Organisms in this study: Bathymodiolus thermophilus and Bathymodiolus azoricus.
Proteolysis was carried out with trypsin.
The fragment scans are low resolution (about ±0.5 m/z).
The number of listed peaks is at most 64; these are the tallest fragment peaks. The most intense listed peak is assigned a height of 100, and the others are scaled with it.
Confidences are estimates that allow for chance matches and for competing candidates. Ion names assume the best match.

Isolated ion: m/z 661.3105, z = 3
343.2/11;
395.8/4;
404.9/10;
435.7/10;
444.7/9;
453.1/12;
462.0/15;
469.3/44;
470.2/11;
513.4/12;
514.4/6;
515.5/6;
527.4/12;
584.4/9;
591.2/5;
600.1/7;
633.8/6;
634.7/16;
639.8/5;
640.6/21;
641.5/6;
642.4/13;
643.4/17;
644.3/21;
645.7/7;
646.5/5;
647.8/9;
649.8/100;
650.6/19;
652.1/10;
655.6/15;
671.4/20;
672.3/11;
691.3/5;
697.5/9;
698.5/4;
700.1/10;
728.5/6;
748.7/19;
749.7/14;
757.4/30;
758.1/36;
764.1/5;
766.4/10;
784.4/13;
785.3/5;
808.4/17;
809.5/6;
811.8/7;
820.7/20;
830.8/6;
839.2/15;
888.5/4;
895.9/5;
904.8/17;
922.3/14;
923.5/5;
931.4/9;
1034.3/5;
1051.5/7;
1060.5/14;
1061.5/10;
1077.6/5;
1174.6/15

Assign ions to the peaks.
b3	343.2
y6^2	404.9
y3	469.3
y3 13C	470.2
b5	527.4
y4	584.4
y9^2	600.1
b6	640.6
b6 13C	641.5
y10^2	643.4
parent-H2O^3	655.6
y5	671.4
y5 13C	672.3
b7	697.5
b7 13C	698.5
b13^2	700.1
y12^2	728.5
b14^2	757.4
y13^2	764.1
b8-H2O	766.4
b8	784.4
b8 13C	785.3
y6	808.4
y6 13C	809.5
y14^2	820.7
b15^2	839.2
y7	922.3
y7 13C	923.5
b9	931.4
y8	1051.5
b10	1060.5
b10 13C	1061.5
b11	1174.6

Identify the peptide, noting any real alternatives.
RADIAIGSFENHSDYMR
P(correct): 0.99

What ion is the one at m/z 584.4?
Ion: y4. m/z: 584.4. Corresponds to the last 4 residues (DYMR), charge 1+.

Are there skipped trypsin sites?
Total missed: 1 (after R1).

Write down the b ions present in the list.
b3, b5, b6, b7, b8, b9, b10, b11, b13, b14 and b15.

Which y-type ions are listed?
y3, y4, y5, y6, y7, y8, y9, y10, y12, y13 and y14.